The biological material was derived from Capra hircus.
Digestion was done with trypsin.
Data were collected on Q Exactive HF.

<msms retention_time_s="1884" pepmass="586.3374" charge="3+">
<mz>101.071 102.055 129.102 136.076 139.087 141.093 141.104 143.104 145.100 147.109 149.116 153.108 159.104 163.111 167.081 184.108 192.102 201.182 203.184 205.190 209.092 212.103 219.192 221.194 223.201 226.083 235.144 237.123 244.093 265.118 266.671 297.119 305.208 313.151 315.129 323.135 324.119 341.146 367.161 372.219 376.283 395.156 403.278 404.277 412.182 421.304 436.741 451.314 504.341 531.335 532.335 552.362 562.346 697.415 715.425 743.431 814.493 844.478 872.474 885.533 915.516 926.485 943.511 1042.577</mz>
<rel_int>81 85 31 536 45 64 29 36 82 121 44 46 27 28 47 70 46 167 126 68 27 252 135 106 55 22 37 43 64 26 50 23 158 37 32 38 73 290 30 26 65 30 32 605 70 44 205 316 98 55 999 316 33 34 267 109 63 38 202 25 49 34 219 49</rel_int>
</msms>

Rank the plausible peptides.
[+304.2054]-VQPNEAVYTK[+304.2054] (very strong, 99%)

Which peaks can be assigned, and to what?
immonium Q	101.071
immonium E	102.055
immonium Y	136.076
internal PN-CO	184.108
internal PN	212.103
internal NE-H2O	226.083
internal YT-CO	237.123
internal NE	244.093
internal YT	265.118
internal NEA-H2O	297.119
tag ion	305.208
internal NEA	315.129
internal PNE-H2O	323.135
internal PNE	341.146
a1	376.283
b1	404.277
internal PNEA	412.182
y1	451.314
a2	504.341
b2	532.335
y2	552.362
y3-H2O	697.415
y3	715.425
b4	743.431
y4	814.493
a5	844.478
b5	872.474
y5	885.533
a6	915.516
b6-NH3	926.485
b6	943.511
b7	1042.577

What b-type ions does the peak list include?
b1, b2, b4, b5, b6 and b7.

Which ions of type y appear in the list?
y1, y2, y3, y4 and y5.

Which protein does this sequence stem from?
Glucose-6-phosphate 1-dehydrogenase (G6PD, A0A452ENU2), residues 394 to 403.